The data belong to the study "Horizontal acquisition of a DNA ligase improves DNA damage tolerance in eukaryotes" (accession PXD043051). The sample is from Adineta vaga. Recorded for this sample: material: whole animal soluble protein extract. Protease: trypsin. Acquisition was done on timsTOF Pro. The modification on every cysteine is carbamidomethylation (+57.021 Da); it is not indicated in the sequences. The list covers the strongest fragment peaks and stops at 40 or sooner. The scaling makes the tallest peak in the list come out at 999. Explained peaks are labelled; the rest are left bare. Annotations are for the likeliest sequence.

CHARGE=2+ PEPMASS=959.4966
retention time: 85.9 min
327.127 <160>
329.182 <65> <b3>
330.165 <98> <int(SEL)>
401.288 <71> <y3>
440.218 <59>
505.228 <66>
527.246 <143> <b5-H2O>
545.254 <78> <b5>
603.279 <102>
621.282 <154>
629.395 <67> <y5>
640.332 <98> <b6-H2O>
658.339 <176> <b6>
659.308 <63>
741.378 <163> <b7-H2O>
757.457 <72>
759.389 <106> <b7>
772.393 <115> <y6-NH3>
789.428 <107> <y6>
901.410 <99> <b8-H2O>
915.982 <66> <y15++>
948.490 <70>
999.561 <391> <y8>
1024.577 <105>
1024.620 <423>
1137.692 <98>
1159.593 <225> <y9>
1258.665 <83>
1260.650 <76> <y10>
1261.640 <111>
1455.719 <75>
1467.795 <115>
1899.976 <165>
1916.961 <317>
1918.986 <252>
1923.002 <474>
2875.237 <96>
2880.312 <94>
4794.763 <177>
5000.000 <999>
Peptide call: SLQSELTCPICLDLLR
Conf.: very high, 99%
Mass error: +4.5 ppm
Cleavages seen: 9 of 15
Neutral mass: 1916.979 Da
Residues the ladder does not order: L2-Q3, S4-E5, P9-I10, L12-D13, L14-R16